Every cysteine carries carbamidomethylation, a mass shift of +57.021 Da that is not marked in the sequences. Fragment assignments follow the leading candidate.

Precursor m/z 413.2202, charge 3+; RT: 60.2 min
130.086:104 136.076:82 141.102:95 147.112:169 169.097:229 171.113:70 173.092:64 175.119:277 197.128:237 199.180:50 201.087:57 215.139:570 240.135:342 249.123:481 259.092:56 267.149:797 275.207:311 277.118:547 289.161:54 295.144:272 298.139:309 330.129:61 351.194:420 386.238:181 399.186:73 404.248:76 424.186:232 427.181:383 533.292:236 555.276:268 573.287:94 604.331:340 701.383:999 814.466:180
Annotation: 147.112 is y_1; 275.207 is y_2; 404.248 is y_3; 533.292 is y_4; 267.149 is y_4++; 604.331 is y_5; 701.383 is y_6; 351.194 is y_6++; 814.466 is y_7; 295.144 is b_2; 424.186 is b_3; 130.086 is y_1-NH3; 386.238 is y_3-H2O; 141.102 is int(PA-CO); 169.097 is int(PA); 173.092 is int(AE-CO); 201.087 is int(AE); 249.123 is int(FE-CO); 259.092 is int(EE); 277.118 is int(FE); 298.139 is int(PAE); 330.129 is int(AEE); 427.181 is int(PAEE); 555.276 is int(PAEEK)
Match: FFELPAEEKK
ID confidence: secure, 99%
Lower-ranked matches: none
Monoisotopic mass: 1236.6390 Da
Protein: 1-aminocyclopropane-1-carboxylate oxidase isogeny 1 (KK1_037034, A0A151RG81)
Location: 105-114
Observed mass: 1236.639 Da
Order taken from the database: none

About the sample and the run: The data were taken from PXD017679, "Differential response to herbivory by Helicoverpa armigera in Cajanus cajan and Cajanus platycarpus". Taxonomy: Cajanus cajan. The sample: material: leaf. Enzyme used for proteolysis: trypsin. Spectrometer: Q Exactive HF.